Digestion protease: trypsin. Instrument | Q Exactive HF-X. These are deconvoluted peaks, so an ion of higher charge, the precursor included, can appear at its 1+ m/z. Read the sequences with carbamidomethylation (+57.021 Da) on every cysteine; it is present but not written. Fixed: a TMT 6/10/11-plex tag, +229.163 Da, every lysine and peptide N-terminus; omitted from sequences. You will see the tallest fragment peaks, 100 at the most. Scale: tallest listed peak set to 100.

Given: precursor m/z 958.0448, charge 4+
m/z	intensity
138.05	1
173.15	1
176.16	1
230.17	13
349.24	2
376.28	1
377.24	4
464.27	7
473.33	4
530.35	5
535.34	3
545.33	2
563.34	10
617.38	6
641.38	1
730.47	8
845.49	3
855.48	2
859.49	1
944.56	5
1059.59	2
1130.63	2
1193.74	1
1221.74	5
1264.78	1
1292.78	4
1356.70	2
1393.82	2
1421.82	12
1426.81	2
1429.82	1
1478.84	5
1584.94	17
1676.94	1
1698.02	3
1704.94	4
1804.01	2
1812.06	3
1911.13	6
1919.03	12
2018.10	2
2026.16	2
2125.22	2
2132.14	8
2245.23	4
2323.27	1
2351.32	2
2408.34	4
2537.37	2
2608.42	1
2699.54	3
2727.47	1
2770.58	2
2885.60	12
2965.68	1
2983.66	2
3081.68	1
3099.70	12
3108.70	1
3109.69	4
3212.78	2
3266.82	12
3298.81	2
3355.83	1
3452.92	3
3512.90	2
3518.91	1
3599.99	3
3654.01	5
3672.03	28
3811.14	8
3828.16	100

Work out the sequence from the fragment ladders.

Charge 4+ and m/z 958.0448 put the neutral mass of the precursor at 3828.150 Da.

The y ions, taken from the C-terminus, build up from water plus a proton (19.018):
y1 376.28: +357.26 = K(+229.16)
y2 473.33: +97.05 = P
y3 530.35: +57.02 = G
y4 617.38: +87.03 = S
y5 730.47: +113.09 = L/I
y6 845.49: +115.02 = D
y7 944.56: +99.07 = V
y8 1059.59: +115.03 = D
y9 1130.63: +71.04 = A
y11 1584.94: +454.31 = a gap consistent with K(+229.16) + P
y12 1698.02: +113.08 = L/I
y13 1812.06: +114.04 = N
y14 1911.13: +99.07 = V
y15 2026.16: +115.03 = D
y16 2125.22: +99.06 = V
y18 2351.32: +226.10 = a gap consistent with E + P
y19 2408.34: +57.02 = G
y20 2537.37: +129.03 = E
y21 2608.42: +71.05 = A
y22 2965.68: +357.26 = K(+229.16)
y 3266.82: +301.14 = an unread stretch
y 3452.92: +186.10 = a gap consistent with S + V
Spacing between the final y ion and MH+: 376.24 = F with the terminal +229.16

The b-ion series, read from the N-terminus, with a start of 1.007 (one proton):
b1 377.24: +376.23 = F with the terminal +229.16
b2 464.27: +87.03 = S
b3 563.34: +99.07 = V
b 1221.74: +658.40 = an unread stretch
b 1292.78: +71.04 = A
b 1421.82: +129.04 = E
b 1478.84: +57.02 = G
b 1704.94: +226.10 = a gap consistent with E + P
b 1804.01: +99.07 = V
b 1919.03: +115.02 = D
b 2018.10: +99.07 = V
b 2132.14: +114.04 = N
b 2245.23: +113.09 = L/I
b 2699.54: +454.31 = a gap consistent with K(+229.16) + P
b 2770.58: +71.04 = A
b 2885.60: +115.02 = D
b 3099.70: +214.10 = a gap consistent with D + V
b 3212.78: +113.08 = L/I

Result: FSV(301.14 Da)KAEG(226.10 Da)VDVNL(454.31 Da)ADVDLSGPK, incomplete where a mass is shown. L stands for leucine or isoleucine, which have the same mass.

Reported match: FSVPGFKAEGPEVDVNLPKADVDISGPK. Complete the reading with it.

- PGF: calculated 301.143, observed 301.14
- PE: calculated 226.095, observed 226.10
- PK(+229.16): calculated 454.311, observed 454.31
Calculated mass 3828.148 Da; observed 3828.150 Da.

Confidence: secure
Annotation: intact tag (230.17) | a(1) (349.24) | y(1) (376.28) | b(1) (377.24) | b(2) (464.27) | y(2) (473.33) | y(3) (530.35) | a(3) (535.34) | b(3)-H2O (545.33) | b(3) (563.34) | y(4) (617.38) | int(PKAD) (641.38) | y(5) (730.47) | y(6) (845.49) | int(PKADVD) (855.48) | int(PGFKAE) (859.49) | y(7) (944.56) | y(8) (1059.59) | y(9) (1130.63) | a(7) (1193.74) | b(7) (1221.74) | a(8) (1264.78) | b(8) (1292.78) | a(9) (1393.82) | b(9) (1421.82) | b(10) (1478.84) | y(11) (1584.94) | a(12) (1676.94) | y(12) (1698.02) | b(12) (1704.94) | b(13) (1804.01) | y(13) (1812.06) | y(14) (1911.13) | b(14) (1919.03) | b(15) (2018.10) | y(15) (2026.16) | y(16) (2125.22) | b(16) (2132.14) | b(17) (2245.23) | y(18) (2351.32) | y(19) (2408.34) | y(20) (2537.37) | y(21) (2608.42) | b(19) (2699.54) | b(20) (2770.58) | b(21) (2885.60) | y(22) (2965.68) | b(23)-H2O (3081.68) | b(23) (3099.70) | b(24) (3212.78) | y(25) (3266.82) | y(27) (3452.92)